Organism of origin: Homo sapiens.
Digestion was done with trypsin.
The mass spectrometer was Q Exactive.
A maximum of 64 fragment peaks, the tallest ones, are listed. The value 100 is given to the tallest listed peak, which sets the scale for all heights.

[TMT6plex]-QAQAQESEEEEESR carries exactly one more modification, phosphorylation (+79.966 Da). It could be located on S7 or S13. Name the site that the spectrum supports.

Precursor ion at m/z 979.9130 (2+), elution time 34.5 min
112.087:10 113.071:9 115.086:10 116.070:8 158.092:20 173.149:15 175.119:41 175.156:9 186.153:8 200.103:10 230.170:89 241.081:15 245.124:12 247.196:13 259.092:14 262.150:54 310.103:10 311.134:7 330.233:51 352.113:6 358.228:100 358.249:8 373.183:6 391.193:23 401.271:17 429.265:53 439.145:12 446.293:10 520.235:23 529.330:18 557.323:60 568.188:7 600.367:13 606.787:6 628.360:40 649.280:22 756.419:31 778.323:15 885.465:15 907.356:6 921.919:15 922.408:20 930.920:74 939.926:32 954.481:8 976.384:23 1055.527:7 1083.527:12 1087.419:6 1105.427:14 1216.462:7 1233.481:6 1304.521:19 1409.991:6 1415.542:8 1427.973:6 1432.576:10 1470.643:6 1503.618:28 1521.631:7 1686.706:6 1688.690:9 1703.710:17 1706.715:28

It is S7, and not S13, that fits y2 at 262.150, y3 at 391.193 and y4 at 520.235. Site: S7. Peptide: [TMT6plex]-QAQAQES[Phospho]EEEEESR.

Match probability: 99%
Peak annotations: 112.09 immonium R-NH3 | 158.09 y1-NH3 | 175.12 y1 | 200.10 internal-AQ | 230.17 intact tag | 241.08 internal-EE-H2O | 245.12 y2-NH3 | 259.09 internal-EE | 262.15 y2 | 330.23 a1 | 358.23 b1 | 373.18 y3-H2O | 391.19 y3 | 401.27 a2 | 429.27 b2 | 520.24 y4 | 529.33 a3 | 557.32 b3 | 600.37 a4 | 628.36 b4 | 649.28 y5 | 756.42 b5 | 778.32 y6 | 885.47 b6 | 907.36 y7 | 930.92 p-H3PO4 2+ | 954.48 b7-H3PO4 | 976.38 y8-H3PO4 | 1083.53 b8-H3PO4 | 1105.43 y9-H3PO4 | 1233.48 y10-H3PO4 | 1304.52 y11-H3PO4 | 1432.58 y12-H3PO4 | 1470.64 b11-H3PO4 | 1503.62 y13-H3PO4